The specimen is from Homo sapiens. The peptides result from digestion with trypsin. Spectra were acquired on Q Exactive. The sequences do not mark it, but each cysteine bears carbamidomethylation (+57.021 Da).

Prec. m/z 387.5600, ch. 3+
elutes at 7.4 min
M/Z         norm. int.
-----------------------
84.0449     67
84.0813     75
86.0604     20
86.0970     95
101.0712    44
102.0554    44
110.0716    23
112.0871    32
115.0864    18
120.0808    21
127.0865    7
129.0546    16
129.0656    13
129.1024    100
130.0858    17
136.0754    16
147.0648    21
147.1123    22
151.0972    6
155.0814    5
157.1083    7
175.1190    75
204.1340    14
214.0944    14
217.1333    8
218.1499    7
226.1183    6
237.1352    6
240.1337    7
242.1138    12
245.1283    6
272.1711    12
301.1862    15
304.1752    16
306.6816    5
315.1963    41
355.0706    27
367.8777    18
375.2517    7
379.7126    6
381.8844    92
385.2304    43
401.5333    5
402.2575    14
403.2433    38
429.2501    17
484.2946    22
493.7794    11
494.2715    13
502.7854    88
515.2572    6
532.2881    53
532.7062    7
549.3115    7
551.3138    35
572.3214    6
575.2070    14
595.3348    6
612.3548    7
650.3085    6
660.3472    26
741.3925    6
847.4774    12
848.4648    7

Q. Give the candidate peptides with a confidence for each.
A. RFVEQVARR
Confidence in the match: 99%

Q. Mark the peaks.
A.
m/z 84.0449: immonium E-H2O
m/z 101.0712: immonium Q
m/z 102.0554: immonium E
m/z 112.0871: immonium R-NH3
m/z 120.0808: immonium F
m/z 157.1083: y1-H2O
m/z 175.1190: y1
m/z 304.1752: b2
m/z 306.6816: y5-NH3++
m/z 315.1963: y5++
m/z 375.2517: a3
m/z 379.7126: y6++
m/z 381.8844: prec-NH3+++
m/z 385.2304: b3-H2O
m/z 402.2575: y3
m/z 403.2433: b3
m/z 429.2501: y7++
m/z 484.2946: y4-NH3
m/z 493.7794: b8++
m/z 494.2715: y8-NH3++
m/z 502.7854: y8++
m/z 515.2572: b4-NH3
m/z 532.2881: b4
m/z 612.3548: y5-NH3
m/z 660.3472: b5

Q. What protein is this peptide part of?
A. Collagen alpha-2(VI) chain (COL6A2, P12110), residues 854 to 862.